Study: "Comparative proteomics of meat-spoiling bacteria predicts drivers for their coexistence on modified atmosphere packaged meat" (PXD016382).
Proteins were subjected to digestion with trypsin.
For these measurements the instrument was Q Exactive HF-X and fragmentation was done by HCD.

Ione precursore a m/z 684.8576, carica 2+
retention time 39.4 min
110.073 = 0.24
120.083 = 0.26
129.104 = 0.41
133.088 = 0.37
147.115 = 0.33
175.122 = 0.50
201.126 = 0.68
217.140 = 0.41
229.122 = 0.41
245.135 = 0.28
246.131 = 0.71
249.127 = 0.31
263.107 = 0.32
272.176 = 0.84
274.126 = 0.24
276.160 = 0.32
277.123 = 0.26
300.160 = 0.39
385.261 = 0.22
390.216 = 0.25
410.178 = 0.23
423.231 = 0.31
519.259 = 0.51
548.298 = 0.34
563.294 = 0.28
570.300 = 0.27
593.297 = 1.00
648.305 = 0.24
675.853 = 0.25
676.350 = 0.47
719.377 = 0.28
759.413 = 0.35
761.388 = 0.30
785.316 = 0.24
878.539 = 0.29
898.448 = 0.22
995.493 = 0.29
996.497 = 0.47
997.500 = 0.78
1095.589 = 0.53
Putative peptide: C(cam)LGC(cam)GHSVLIPR
How sure: high
Calculated monoisotopic mass: 1367.6802 Da
Bond coverage: 5 of 11
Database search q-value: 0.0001
Residues the ladder does not order: C1-L2, G3-C4, G5-L9
Interpreted peaks: 110.073 imm H, 175.122 y1+, 246.131 a2+, 272.176 y2+, 274.126 b2+, 385.261 y3+, 548.298 y10++, 675.853 prec-H2O++, 676.350 prec-NH3++, 878.539 y8+, 1095.589 y10+